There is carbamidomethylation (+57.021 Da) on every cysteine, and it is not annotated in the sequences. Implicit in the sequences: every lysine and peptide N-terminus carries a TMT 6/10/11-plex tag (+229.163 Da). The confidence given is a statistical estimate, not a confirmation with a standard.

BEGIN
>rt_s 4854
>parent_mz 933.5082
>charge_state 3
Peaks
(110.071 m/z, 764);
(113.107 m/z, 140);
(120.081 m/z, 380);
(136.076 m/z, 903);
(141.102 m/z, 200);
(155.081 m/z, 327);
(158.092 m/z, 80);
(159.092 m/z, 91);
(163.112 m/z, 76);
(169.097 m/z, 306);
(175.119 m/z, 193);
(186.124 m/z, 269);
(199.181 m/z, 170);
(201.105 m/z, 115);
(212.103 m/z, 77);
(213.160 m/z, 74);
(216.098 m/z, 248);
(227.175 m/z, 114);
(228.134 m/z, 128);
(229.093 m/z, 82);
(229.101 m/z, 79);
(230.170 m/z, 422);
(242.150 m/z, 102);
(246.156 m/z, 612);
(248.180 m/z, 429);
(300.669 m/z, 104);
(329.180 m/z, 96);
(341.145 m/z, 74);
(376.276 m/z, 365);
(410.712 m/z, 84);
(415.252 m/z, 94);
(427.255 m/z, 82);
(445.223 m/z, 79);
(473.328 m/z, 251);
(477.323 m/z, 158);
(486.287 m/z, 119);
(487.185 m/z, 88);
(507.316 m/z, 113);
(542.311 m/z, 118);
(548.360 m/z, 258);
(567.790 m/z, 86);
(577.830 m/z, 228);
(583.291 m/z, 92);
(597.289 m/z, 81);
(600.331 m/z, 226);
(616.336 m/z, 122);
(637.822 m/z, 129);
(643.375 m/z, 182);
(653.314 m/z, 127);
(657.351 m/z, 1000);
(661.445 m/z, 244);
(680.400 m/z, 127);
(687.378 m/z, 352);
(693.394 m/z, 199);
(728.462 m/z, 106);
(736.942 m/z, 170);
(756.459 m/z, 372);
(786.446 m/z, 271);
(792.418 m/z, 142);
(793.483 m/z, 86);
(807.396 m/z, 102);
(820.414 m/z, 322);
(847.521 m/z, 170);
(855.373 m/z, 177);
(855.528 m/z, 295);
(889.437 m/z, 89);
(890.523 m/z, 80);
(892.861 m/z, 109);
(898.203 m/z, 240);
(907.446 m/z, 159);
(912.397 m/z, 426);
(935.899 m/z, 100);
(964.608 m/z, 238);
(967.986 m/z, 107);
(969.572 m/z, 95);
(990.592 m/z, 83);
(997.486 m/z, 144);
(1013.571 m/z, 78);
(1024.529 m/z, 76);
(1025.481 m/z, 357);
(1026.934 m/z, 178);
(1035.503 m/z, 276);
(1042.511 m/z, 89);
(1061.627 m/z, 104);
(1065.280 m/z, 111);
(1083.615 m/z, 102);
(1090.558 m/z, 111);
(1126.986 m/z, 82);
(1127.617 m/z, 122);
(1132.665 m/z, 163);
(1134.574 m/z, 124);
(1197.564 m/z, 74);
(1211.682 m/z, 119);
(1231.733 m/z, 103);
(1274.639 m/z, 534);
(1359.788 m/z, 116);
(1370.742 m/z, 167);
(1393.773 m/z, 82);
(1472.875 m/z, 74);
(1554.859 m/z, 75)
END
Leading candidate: GLWGLVNNAGISIPSGPNEWMK (confidence 0.90)
Molecular formula: C122[13C]8H202N30[15N]2O34S
Theoretical neutral mass: 2797.4991 Da
Mass error: +1.3 ppm
Explained intensity: 17%
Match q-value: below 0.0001
Measured neutral mass: 2797.503 Da
Stretches of unproven order: G1-G4, A9-G10, I11-I13, P14-S15, G16-E19
Interpreted peaks:
y9: 1274.64
tag ion: 230.17
b5: 756.46
y1: 376.28
b6: 855.53
y3: 693.39
b4: 643.38
y9 2+: 637.82
b10: 1211.68
y2: 507.32
y7: 1090.56
a5: 728.46
b8: 1083.62
b7: 969.57
immonium W: 159.09
b12-H2O: 1393.77

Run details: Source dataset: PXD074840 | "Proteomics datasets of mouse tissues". Species: Mus musculus. Experimental condition: strain: C57BL/6N; sex: male and female mixed in TMT set. Proteins were proteolysed with trypsin. Instrument and fragmentation method: Orbitrap Exploris 240, HCD.